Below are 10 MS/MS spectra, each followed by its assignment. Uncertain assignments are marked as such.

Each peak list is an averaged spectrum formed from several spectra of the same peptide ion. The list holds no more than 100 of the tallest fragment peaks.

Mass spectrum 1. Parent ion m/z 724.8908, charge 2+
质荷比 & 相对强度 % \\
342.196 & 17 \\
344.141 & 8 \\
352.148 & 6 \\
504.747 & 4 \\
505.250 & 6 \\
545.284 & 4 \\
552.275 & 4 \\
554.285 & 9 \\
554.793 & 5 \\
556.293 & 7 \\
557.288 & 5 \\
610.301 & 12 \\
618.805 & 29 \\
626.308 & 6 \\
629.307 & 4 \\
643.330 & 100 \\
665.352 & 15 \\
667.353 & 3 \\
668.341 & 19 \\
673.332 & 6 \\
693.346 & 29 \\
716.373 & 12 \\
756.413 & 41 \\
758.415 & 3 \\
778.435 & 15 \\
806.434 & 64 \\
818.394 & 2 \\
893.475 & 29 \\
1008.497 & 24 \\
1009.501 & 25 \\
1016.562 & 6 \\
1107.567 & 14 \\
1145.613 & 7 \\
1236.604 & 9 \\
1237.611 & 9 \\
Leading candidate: LVEVDHLPLEER
Posterior probability: 99%
Mods: none | Formula: C64H105N17O21 | Share of listed intensity explained: 94%
Peak identities:
643.330	y5
806.434	b7
756.413	y6
618.805	y10^2
693.346	b6
893.475	y7
1009.501	y8 M+1
1008.497	y8
668.341	y11^2
342.196	b3
778.435	a7
665.352	a6
1107.567	y9
716.373	precursor-17^2
610.301	y10-17^2
554.285	y9^2
1237.611	y10 M+1
1236.604	y10
344.141	int(EVD)
556.293	b5
1145.613	b10
626.308	y5-17
1016.562	b9
554.793	y9^2 M+1
557.288	b5 M+1
504.747	y8^2
545.284	y9-18^2

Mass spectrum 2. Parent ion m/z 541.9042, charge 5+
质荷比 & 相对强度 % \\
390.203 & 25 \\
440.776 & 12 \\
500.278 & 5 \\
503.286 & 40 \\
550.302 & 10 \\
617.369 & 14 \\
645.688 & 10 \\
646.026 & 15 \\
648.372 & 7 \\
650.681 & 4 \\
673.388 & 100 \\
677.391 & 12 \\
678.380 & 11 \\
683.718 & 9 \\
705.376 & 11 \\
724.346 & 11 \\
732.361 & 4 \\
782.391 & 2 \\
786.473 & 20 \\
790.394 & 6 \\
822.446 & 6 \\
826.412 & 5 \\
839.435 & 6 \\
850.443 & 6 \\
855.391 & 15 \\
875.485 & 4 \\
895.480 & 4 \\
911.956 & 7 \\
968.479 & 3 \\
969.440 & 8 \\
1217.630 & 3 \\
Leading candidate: MLIGQHVALHDPKPEPGVIGLINTR
Posterior probability: 60%
Other contenders: anything else (40%)
Peak identities:
673.388	y6
503.286	y4
390.203	y3
786.473	y7
850.443	b8
822.446	a8

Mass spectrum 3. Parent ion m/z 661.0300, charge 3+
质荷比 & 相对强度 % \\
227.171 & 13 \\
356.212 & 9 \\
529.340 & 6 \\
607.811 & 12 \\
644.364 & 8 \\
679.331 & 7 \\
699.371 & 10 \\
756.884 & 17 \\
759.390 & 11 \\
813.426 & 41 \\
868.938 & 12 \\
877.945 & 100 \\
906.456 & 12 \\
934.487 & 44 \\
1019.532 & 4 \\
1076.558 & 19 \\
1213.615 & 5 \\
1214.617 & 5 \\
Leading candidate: LLELDALHGLFDDLIQR
Posterior probability: 99%
Mods: none | Formula: C90H145N23O27 | Share of listed intensity explained: 94%
Peak identities:
877.945	y15^2
934.487	y16^2
813.426	y14^2
1076.558	y9
756.884	y13^2
227.171	b2
868.938	y15-18^2
906.456	y7
759.390	y6
699.371	y12^2
356.212	b3
644.364	y5
529.340	y4
1214.617	y10 M+1
1213.615	y10
1019.532	y8

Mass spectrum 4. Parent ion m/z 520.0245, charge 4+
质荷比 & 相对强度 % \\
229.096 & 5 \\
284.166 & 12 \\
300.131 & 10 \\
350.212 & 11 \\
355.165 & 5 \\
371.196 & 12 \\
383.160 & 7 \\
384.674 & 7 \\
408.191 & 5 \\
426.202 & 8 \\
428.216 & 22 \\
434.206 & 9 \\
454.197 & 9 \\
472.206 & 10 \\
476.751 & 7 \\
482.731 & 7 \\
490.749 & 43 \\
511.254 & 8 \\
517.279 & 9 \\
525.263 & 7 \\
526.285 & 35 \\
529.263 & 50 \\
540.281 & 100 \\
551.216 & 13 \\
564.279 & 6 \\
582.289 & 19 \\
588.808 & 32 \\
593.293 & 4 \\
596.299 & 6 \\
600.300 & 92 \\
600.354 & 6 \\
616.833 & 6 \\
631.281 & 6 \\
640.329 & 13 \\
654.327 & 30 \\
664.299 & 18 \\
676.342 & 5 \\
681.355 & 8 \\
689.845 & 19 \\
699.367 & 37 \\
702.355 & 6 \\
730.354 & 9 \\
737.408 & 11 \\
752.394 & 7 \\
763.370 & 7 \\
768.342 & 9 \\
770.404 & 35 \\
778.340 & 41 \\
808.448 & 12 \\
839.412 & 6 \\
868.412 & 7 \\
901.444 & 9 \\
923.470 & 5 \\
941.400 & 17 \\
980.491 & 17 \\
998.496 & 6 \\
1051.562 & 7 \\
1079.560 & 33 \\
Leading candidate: LVHHLHAN[Deamidated]GVPMAVATGSHK
Posterior probability: 99%
Mods: deamidation on N8 | Formula: C91H145N29O25S | Share of listed intensity explained: 71%
Peak identities:
540.281	b10^2
600.300	y6
529.263	y5
490.749	b9^2
699.367	y7
770.404	y8
1079.560	b10
588.808	b11^2
654.327	b12^2
428.216	y4
582.289	y6-18
689.845	b13^2
980.491	b9
284.166	y2
808.448	b7
371.196	y3
350.212	b3
737.408	b6
300.131	int(PMA)
901.444	y9
730.354	y15-18^2
681.355	y7-18
511.254	y5-18
752.394	y8-18
1051.562	a10
525.263	int(HHLH)
383.160	int(TGSH)
998.496	y10
600.354	b5
229.096	int(PM)
923.470	b8

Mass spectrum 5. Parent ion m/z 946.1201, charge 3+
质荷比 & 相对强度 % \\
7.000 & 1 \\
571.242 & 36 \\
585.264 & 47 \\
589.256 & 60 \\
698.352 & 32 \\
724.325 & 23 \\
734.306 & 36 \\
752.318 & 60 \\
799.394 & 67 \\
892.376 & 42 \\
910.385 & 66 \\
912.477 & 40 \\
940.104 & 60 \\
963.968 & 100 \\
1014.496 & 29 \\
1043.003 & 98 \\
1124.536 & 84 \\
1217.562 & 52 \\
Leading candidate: LGTMGEYGTPNIDIEEGFITITHN[Deamidated]GR
Posterior probability: 90%
Mods: deamidation on N24 | Formula: C123H190N32O43S | Share of listed intensity explained: 100%
Peak identities:
963.968	y17^2
1043.003	y19^2
1124.536	y20^2
799.394	y7
910.385	b9
940.104	precursor-18^3
589.256	b6
752.318	b7
1217.562	y22^2
585.264	y5
892.376	b9-18
912.477	y8
571.242	b6-18
734.306	b7-18
698.352	y6
1014.496	y18^2
724.325	a7

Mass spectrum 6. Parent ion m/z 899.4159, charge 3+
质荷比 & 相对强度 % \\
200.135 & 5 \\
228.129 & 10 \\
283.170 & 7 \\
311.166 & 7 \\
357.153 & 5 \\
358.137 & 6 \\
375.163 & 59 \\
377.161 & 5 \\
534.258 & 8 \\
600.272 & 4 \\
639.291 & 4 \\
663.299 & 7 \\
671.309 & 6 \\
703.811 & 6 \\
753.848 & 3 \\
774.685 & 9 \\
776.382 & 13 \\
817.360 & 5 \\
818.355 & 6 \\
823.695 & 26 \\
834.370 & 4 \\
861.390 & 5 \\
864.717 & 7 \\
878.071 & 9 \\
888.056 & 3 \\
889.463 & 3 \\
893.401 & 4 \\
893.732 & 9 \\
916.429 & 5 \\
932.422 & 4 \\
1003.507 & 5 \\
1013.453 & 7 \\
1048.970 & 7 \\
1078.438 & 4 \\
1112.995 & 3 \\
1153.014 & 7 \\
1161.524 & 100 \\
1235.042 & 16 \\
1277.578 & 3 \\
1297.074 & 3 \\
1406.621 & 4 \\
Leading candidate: NLM[Oxidation]PQAYDELVENC[Carbamidomethyl]NILESHYK
Posterior probability: 99%
Mods: oxidation on M3 and carbamidomethylation on C14 | Formula: C116H178N30O40S2 | Share of listed intensity explained: 88% | Source protein: Pyruvate, phosphate dikinase 1, chloroplastic (PPDK1, P11155) | Protein positions: 370-391
Peak identities:
1161.524	y19^2
375.163	b3
823.695	y20^3
1235.042	y20^2
776.382	y6
228.129	b2
893.732	precursor-17^3
774.685	y19^3
878.071	precursor-64^3
534.258	y4
311.166	b3-64
663.299	y5
1048.970	y17^2
1153.014	y19-17^2
1013.453	y16^2
671.309	b6
703.811	y11^2
358.137	b3-17
357.153	b3-18
861.390	y21^3
200.135	a2
1003.507	y8
893.401	precursor-18^3
600.272	b5
1078.438	b9
1406.621	y11
639.291	y10^2
834.370	b7
1277.578	y10
889.463	y7
1112.995	y18^2

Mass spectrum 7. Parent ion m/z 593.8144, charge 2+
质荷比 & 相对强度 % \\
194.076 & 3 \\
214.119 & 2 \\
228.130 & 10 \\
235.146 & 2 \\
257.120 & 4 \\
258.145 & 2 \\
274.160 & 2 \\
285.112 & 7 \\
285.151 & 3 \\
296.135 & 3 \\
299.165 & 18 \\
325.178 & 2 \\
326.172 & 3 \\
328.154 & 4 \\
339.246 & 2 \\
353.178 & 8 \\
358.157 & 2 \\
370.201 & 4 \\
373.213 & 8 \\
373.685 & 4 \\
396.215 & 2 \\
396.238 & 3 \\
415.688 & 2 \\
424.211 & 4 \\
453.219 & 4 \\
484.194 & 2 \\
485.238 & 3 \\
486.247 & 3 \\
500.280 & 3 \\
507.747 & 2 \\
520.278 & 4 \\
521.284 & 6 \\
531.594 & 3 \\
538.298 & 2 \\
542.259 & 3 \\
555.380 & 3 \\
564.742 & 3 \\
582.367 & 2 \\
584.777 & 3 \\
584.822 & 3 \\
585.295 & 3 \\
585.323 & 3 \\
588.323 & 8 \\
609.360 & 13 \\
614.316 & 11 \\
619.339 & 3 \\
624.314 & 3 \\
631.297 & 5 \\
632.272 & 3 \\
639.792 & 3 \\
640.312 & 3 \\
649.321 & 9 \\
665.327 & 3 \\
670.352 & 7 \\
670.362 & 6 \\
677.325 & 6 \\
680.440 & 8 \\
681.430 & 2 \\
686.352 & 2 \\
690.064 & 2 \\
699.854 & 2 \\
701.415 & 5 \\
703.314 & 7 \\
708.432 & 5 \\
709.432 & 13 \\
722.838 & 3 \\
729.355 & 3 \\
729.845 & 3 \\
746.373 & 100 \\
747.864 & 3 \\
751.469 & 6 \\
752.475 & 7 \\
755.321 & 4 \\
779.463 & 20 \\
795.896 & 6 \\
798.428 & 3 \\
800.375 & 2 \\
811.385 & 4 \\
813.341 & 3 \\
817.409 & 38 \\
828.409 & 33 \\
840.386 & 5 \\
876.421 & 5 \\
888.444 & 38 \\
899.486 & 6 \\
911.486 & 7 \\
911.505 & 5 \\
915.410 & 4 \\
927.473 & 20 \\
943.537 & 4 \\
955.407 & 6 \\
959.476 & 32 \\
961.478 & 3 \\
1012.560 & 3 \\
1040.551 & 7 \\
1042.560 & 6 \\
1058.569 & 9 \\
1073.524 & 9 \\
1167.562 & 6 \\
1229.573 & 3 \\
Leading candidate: LNAAAPEFTPR
Posterior probability: 99%
Mods: none | Formula: C53H83N15O16 | Share of listed intensity explained: 44%
Peak identities:
746.373	y6
817.409	y7
888.444	y8
959.476	y9
299.165	b3
228.130	b2
1073.524	y10
649.321	y5
353.178	b4-17
373.213	y3
631.297	y5-18
424.211	b5-17
373.685	y6^2
328.154	int(NAAA)
520.278	y4
257.120	int(NAA)
370.201	b4
729.355	y6-17
585.295	precursor-17^2
214.119	int(AAA)
538.298	b6
800.375	y7-17

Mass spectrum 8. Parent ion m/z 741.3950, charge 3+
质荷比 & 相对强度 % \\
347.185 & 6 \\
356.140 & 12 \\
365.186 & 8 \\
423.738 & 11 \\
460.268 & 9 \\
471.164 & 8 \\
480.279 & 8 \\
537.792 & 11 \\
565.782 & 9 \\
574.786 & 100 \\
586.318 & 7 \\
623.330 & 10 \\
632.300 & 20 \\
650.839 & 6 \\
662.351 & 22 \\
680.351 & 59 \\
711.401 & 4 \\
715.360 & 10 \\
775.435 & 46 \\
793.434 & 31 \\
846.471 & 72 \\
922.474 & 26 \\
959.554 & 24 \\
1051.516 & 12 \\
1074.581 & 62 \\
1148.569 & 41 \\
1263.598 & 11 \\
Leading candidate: NLHPSLLALDPEEIGYLEAK
Posterior probability: 99%
Mods: none | Formula: C101H160N24O32 | Share of listed intensity explained: 99%
Peak identities:
574.786	y10^2
846.471	b8
1074.581	b10
680.351	y6
775.435	b7
1148.569	y10
793.434	y7
922.474	y8
959.554	b9
662.351	b6
632.300	y11^2
1051.516	y9
356.140	int(PEE)
1263.598	y11
423.738	b8^2
537.792	b10^2
623.330	y5
715.360	b13^2
460.268	y4
565.782	y10-18^2
365.186	b3
471.164	int(DPEE)
480.279	b9^2
586.318	b11^2
347.185	y3
650.839	b12^2

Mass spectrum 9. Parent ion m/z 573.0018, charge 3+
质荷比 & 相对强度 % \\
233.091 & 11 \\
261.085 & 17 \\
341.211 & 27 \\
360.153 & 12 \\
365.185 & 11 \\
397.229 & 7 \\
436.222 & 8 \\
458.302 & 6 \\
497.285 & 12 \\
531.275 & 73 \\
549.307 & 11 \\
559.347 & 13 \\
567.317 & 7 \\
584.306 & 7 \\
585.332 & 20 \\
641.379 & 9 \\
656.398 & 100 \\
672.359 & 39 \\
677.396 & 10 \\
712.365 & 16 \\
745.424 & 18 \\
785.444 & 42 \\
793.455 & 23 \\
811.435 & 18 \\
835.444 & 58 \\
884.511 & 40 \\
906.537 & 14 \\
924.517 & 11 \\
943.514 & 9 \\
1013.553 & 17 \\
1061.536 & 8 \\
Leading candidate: NLHAIYVLHPTLGLR
Posterior probability: 99%
Mods: none | Formula: C80H129N23O19 | Share of listed intensity explained: 42%
Peak identities:
656.398	y6
793.455	y7
811.435	b7
745.424	y13^2
712.365	b6
906.537	y8
559.347	y5
497.285	y13^3
365.185	b3
549.307	b5
924.517	b8
641.379	y11^2
436.222	b4
397.229	y7^2
567.317	precursor-17^3
458.302	y4

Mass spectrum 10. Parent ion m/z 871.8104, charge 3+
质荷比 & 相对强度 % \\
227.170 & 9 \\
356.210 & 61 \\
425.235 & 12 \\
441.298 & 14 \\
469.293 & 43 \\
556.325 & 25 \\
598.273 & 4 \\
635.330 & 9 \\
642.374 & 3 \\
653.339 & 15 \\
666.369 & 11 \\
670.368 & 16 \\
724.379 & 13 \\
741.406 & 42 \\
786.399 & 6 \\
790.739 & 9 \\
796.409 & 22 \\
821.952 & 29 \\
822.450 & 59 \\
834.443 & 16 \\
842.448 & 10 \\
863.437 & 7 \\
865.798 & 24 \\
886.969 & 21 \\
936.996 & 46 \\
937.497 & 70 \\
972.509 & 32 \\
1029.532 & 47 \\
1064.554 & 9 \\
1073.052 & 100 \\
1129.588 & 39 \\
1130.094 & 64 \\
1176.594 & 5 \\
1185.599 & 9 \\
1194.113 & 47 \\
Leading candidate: LLELSNATEPTILDKLC[Carbamidomethyl]AALNVSK
Posterior probability: 90%
Mods: carbamidomethylation on C17 | Formula: C114H197N29O38S | Share of listed intensity explained: 84%
Peak identities:
1073.052	y20^2
937.497	y17^2 M+1
1130.094	y21^2 M+1
356.210	b3
1194.113	y22^2
1029.532	y19^2
936.996	y17^2
469.293	b4
741.406	b7
1129.588	y21^2
972.509	y18^2
821.952	y15^2
556.325	b5
865.798	precursor-18^3
796.409	y22^3
670.368	b6
653.339	b6-17
441.298	a4
724.379	b7-17
666.369	y12^2
842.448	b8
1185.599	y22-17^2
227.170	b2
1064.554	y20-17^2
642.374	a6

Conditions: Biological source: Zea mays. Ion dissociation was performed by CID.